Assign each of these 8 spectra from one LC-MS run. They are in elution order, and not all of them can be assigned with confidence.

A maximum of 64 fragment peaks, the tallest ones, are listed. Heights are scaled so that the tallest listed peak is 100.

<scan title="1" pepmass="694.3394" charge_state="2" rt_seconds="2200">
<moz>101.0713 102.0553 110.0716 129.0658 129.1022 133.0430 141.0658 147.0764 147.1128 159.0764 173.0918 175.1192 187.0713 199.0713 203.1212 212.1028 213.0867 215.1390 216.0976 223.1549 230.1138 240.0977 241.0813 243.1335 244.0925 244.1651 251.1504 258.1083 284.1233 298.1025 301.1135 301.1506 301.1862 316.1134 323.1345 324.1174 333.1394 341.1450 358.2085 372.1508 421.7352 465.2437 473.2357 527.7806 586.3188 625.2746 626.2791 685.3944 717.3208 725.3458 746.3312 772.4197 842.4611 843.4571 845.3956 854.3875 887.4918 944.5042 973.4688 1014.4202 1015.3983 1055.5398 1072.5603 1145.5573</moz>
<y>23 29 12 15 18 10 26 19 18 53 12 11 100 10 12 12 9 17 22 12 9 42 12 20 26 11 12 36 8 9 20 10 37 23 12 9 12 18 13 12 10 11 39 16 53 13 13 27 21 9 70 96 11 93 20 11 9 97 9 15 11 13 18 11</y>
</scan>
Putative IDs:
1. GEEQTASVID(+57.02)GPK | 70%
2. other | 30%
Identified fragments:
b2 187.0713
y9 944.5042
y7 772.4197
y8 843.4571
y5 586.3188
a2 159.0764
int EQ-H2O 240.0977
y4 473.2357
y3 301.1862
int EQ 258.1083
E immonium 102.0553
y6 685.3944
Q immonium 101.0713
b3 316.1134
y1 147.1128
y10 1072.5603
y1-H2O 129.1022
y10-H2O 2+ 527.7806
y10-NH3 1055.5398
int TA 173.0918
int QT-H2O 212.1028
y2 244.1651
int QTA 301.1506
b3-H2O 298.1025
int QT 230.1138

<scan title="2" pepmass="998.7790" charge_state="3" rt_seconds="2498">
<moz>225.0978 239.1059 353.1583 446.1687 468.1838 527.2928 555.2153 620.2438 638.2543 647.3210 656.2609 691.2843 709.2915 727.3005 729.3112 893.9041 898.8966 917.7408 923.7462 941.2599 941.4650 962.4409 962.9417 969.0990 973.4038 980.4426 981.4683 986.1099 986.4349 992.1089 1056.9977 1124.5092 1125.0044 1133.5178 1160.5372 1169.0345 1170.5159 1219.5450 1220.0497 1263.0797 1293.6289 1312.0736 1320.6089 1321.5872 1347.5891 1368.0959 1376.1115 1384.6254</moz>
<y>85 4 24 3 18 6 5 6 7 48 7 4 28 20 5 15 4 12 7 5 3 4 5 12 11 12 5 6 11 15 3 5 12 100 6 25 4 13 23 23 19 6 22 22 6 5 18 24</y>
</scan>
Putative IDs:
1. SHQDSTAPGSTHGSAYDGNEFYRPPTGR with an M+2 precursor | 90%
Mods: none
Intensity explained: 78%
Taxon: Giardia intestinalis
Order not fixed by the main ion series: P8-T11, G13-D17, G18-R23, P24-R28
Identified fragments:
y21 2+ 1133.5178
b2 225.0978
y11 2+ 647.3210
b7-H2O 709.2915
y22 2+ 1169.0345
y26 2+ 1384.6254
b3 353.1583
y24 2+ 1263.0797
y23 2+ iso1 1220.0497
b7 727.3005
y11 1293.6289
b4 468.1838
y26-NH3 2+ 1376.1115
precursor-H2O 3+ 992.1089
y16 2+ 893.9041
y23 2+ 1219.5450
y27 3+ 969.0990
y21-NH3 2+ 1125.0044
b6 656.2609
b6-H2O 638.2543
y22-NH3 2+ 1160.5372
y5 527.2928
y25-NH3 2+ 1312.0736
y21-H2O 2+ 1124.5092
y17 2+ iso1 962.9417
b5 555.2153
y17 2+ 962.4409

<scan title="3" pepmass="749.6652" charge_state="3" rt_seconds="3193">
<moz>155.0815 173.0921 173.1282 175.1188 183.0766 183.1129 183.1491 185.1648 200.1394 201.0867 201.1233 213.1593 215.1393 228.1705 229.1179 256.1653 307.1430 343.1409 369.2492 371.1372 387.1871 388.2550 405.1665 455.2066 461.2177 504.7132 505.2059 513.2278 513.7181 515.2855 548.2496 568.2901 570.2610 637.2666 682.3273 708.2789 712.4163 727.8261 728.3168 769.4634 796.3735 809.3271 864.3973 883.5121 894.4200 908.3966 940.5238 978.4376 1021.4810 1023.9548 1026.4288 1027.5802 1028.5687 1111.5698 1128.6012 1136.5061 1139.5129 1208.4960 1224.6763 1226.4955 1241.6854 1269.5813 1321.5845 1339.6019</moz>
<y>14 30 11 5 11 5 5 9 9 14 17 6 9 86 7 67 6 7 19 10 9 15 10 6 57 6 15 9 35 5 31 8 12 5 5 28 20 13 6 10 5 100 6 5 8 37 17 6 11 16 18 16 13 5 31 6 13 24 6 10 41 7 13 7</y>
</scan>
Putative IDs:
1. EAPGYHLNNN(+0.98)DLVTC(+57.02)SPGC(+57.02)K | 75%
2. EAPGYHLNN(+0.98)NDLVTC(+57.02)SPGC(+57.02)K | 10%
The fragments leave the site open.
Identified fragments under the best match:
y7 809.3271
y4 461.2177
y8 908.3966
y5 548.2496
a2 173.0921
y6 708.2789
b11-H2O 1208.4960
y18 2+ 1023.9548
b2 201.0867
b12-H2O 1321.5845
b2-H2O 183.0766
y9 1021.4810
y7 2+ 405.1665
b11 1226.4955
int PGYHL 568.2901
b12 1339.6019
b8-H2O 864.3973
y2 307.1430
y10 1136.5061
int PGYH 455.2066
b9-H2O 978.4376
int PGYHLN 682.3273
b6-H2O 637.2666

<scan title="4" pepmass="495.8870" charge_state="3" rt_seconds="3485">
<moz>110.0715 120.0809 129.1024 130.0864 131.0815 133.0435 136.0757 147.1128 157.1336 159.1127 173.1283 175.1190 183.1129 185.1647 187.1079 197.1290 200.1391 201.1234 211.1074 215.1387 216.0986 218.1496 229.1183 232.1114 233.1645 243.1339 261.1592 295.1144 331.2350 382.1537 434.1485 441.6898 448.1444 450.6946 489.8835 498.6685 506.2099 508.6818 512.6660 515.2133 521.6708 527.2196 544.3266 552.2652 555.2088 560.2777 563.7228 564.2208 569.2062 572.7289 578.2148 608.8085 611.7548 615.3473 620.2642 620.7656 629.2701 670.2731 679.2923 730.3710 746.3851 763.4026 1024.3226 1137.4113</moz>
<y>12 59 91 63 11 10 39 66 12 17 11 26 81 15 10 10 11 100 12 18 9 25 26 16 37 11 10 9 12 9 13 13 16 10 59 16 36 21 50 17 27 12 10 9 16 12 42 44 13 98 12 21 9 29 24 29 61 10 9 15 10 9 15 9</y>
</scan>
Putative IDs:
1. EVIDEC(+57.02)EEIIAK with a calcium ion in place of two protons (+37.947 Da) (unlocalised) | 90%
Taxon: Giardia intestinalis
Identified fragments:
a2 201.1234
y9 2+ 572.7289
y1-H2O 129.1024
y1 147.1128
y1-NH3 130.0864
y10 2+ 629.2701
precursor-H2O 3+ 489.8835
y9-NH3 2+ 564.2208
y9-H2O 2+ 563.7228
y8-H2O 2+ 506.2099
y10-H2O 2+ iso1 620.7656
b2 229.1183
y2 218.1496
y10-H2O 2+ 620.2642
int EI-CO 215.1387
y8 2+ 515.2133
b8-H2O 1024.3226
y7-H2O 2+ 441.6898
y3 331.2350
b2-H2O 211.1074
y2-H2O 200.1391
int EI 243.1339
y7 2+ 450.6946
C(cam) immonium 133.0435
y9 3+ 382.1537
b9-H2O 1137.4113

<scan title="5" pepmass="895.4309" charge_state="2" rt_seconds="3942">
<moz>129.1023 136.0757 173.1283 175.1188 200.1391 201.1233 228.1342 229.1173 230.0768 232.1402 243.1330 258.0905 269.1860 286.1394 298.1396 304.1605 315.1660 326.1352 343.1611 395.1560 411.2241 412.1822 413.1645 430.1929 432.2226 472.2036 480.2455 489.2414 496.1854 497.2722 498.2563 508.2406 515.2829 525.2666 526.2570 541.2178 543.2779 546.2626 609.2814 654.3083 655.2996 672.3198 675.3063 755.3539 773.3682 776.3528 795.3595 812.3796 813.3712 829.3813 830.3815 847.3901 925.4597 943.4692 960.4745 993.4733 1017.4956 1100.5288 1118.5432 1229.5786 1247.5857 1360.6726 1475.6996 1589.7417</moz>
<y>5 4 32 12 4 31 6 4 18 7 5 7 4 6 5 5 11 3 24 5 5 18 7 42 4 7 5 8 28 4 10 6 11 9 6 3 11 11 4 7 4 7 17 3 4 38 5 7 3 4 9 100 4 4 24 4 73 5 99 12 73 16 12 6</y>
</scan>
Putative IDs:
1. SLNDLETGIATE(+57.02)NAER | 25%
2. SLNDLETGIATENAE(+57.02)R | 20%
3. SLNDLETGLATENAE(+57.02)R | 20%
4. other | 35%
Identified fragments under the best match:
y7 847.3901
y10 1118.5432
y11 1247.5857
y9 1017.4956
b4 430.1929
y6 776.3528
a2 173.1283
b2 201.1233
y8 960.4745
int LND 343.1611
b4-H2O 412.1822
int ND 230.0768
y5 675.3063
y12 1360.6726
y13 1475.6996
y11-H2O 1229.5786
y1 175.1188
b3 315.1660
b5 543.2779
a5 515.2829
b8 830.3815
b5-H2O 525.2666
y4 489.2414
int NDLE 472.2036
b6 672.3198
b8-H2O 812.3796
b6-H2O 654.3083
b4-NH3 413.1645
y14 1589.7417
int LN 228.1342
int LE 243.1330
y2 304.1605
b3-NH3 298.1396
y10-H2O 1100.5288
b9 943.4692
b6-NH3 655.2996
b7 773.3682
y7-H2O 829.3813
b9-H2O 925.4597
int DL 229.1173
int LN-CO 200.1391
b7-H2O 755.3539

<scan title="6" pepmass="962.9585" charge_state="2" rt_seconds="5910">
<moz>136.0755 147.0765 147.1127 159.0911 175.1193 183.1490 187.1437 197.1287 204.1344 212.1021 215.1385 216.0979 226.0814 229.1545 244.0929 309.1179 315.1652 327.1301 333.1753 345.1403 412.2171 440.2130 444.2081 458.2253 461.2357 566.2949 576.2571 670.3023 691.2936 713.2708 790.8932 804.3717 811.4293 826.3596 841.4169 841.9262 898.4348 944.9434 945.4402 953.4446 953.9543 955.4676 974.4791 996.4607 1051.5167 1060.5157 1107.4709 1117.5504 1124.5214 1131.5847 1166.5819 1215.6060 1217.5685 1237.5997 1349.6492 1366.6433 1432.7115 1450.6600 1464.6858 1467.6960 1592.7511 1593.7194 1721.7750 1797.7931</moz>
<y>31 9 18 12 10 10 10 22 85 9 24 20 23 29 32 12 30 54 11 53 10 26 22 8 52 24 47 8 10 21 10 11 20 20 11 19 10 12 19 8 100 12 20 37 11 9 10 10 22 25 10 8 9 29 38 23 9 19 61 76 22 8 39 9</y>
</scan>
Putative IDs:
1. ENTITELQGLLDDQEGK with a sodium ion in place of a proton (+21.982 Da); the site is not settled | 90%
Identified fragments:
precursor-H2O 2+ 953.9543
y2 204.1344
y13 1467.6960
b13 1464.6858
b3-H2O 327.1301
b3 345.1403
y4 461.2357
y5 576.2571
b15 1721.7750
b12 1349.6492
y9 996.4607
b2 244.0929
y3-H2O 315.1652
y11 1237.5997
b4-H2O 440.2130
int TI 215.1385
b2-H2O 226.0814
y12 1366.6433
y10 1124.5214
int TI-H2O 197.1287
b14 1592.7511
y4-NH3 444.2081
y6 713.2708
a2 216.0979
y7 826.3596
y15 2+ iso1 841.9262
y13-NH3 1450.6600
y1 147.1127
y3 333.1753
y15 2+ 841.4169
y14 2+ 790.8932
int TI-CO 187.1437
y16 2+ 898.4348
b6-H2O 670.3023
b4 458.2253

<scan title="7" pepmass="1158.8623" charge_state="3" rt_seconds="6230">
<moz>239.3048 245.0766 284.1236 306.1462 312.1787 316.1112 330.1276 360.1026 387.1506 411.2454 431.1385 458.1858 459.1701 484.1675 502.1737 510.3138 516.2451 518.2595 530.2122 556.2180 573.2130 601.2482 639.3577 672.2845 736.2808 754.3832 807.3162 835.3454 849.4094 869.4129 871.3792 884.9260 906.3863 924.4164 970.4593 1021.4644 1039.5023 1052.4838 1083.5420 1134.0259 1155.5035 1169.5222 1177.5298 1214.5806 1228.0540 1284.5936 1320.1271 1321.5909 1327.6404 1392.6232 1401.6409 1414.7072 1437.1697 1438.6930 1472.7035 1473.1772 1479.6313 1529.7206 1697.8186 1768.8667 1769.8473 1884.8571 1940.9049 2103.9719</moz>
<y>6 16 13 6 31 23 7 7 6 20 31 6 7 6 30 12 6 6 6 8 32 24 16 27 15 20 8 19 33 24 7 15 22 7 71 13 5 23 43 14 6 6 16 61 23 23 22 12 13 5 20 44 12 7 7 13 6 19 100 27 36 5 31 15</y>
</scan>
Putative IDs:
1. VDDEAAAYALTSYYGDAPADSIMLTDDEVVHR with an M+1 precursor | 99%
Mods: none
Intensity explained: 79%
Taxon: Giardia intestinalis
Order not fixed by the main ion series: V1-D3, G15-D16, P18-A19, S21-I22, H31-R32
Identified fragments:
y15 1697.8186
y8 970.4593
y10 1214.5806
y12 1414.7072
y9 1083.5420
y15 2+ 849.4094
y18 1940.9049
y2 312.1787
int DDEA 431.1385
y16 1768.8667
b7 672.2845
y7 869.4129
b6 601.2482
y23 2+ 1284.5936
y22 2+ 1228.0540
y19 2+ 1052.4838
int DEA 316.1112
b9 906.3863
y24 2+ 1320.1271
y6 754.3832
y3 411.2454
y25 2+ 1401.6409
y13 1529.7206
b8 835.3454
y5 639.3577
int DE 245.0766
y21 2+ 1177.5298
y16 2+ 884.9260
y19 2103.9719
y20 2+ 1134.0259
int DAP 284.1236
y4 510.3138
y26 2+ 1437.1697
b3 330.1276
b4 459.1701
int DDE 360.1026
y27 2+ 1472.7035
int DEAA 387.1506
b5 530.2122
int AAY 306.1462
y25-H2O 2+ 1392.6232

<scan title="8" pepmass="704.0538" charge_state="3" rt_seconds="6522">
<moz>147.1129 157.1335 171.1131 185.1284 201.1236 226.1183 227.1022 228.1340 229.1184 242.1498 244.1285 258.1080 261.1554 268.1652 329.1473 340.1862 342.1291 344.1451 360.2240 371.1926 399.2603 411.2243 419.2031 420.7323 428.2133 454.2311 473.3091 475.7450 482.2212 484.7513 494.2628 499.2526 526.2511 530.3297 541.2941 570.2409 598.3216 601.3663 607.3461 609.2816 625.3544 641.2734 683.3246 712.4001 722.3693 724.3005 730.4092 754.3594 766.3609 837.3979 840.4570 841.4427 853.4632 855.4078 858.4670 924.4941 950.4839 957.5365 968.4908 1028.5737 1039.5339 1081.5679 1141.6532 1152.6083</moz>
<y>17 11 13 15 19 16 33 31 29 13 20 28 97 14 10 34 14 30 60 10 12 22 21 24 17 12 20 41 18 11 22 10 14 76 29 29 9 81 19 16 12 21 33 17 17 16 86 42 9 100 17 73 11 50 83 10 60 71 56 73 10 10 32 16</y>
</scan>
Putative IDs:
1. IDDPELATILAVQEAGLVNK with an M+1 precursor | 99%
Mods: none
Intensity explained: 82%
Taxon: Giardia intestinalis
Order not fixed by the main ion series: I1-D2, P4-E5
Identified fragments:
b8-H2O 837.3979
y2 261.1554
y7 730.4092
y8 858.4670
y6 601.3663
y5 530.3297
y10 1028.5737
y8-NH3 841.4427
y9 957.5365
y3 360.2240
b9-H2O 950.4839
b9 968.4908
b8 855.4078
b7 754.3594
int PEL 340.1862
b6 683.3246
int PE 227.1022
y11 1141.6532
int VQ 228.1340
b3 344.1451
b5 570.2409
b2 229.1184
int QE 258.1080
y8-H2O 2+ 420.7323
int PELA 411.2243
y2-NH3 244.1285
y4 473.3091
a2 201.1236
y7-H2O 712.4001
y1 147.1129
int AVQE 428.2133
y8-H2O 840.4570
b11 1152.6083
int LA 185.1284
int DPE 342.1291
int AV 171.1131
int AGL 242.1498
int LATI 399.2603
int PELATI 625.3544
int LA-CO 157.1335
b10 1081.5679
int QEA 329.1473
int EAGL 371.1926

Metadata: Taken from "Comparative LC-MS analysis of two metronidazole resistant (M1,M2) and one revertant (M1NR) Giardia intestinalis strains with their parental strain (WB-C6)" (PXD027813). The sample is from Giardia lamblia ATCC 50803. Sample conditions: material: trophozoite cells; medium: TYI-S-33; strain: WB-C6; genotype: parental, metronidazole sensitive. Proteolysis: trypsin. For these measurements the instrument was Q Exactive Plus and fragmentation was done by HCD.